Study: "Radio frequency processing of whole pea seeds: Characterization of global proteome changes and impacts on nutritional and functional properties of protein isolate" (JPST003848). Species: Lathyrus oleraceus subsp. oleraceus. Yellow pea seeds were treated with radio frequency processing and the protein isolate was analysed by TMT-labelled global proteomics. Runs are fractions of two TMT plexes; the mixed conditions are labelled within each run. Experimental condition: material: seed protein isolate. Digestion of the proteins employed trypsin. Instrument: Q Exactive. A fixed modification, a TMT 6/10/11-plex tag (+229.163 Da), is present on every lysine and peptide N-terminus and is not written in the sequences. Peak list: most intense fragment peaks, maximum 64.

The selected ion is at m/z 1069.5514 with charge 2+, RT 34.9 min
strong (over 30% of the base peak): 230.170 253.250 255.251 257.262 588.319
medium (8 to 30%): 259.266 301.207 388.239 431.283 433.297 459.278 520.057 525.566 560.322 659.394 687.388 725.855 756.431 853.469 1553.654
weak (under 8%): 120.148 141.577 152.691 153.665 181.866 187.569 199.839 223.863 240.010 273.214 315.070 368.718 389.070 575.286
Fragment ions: 433.30 y2 +GK, 301.21 b1 +A, 388.24 b2 +S, 459.28 b3 +A, 588.32 b4 +E, 687.39 b5 +V, 273.21 a1, 431.28 a3, 560.32 a4, 659.39 a5, 230.17 cleaved tag
Proposed peptide: ASAEVASGPDSTSASSAGK
Match probability: 90%
Modifications: only the fixed ones
Chemical formula: C82[13C]8H150N22[15N]2O35
Monoisotopic mass: 2137.0905 Da
Intensity explained: 41%
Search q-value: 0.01
Source protein: 26S proteasome non-ATPase regulatory subunit 1 homolog (KIW84_070205, A0A9D4ZTB4)
Location: 867-885
Organism: Pisum sativum
Order not fixed by the main ion series: A6-A17, G18-K19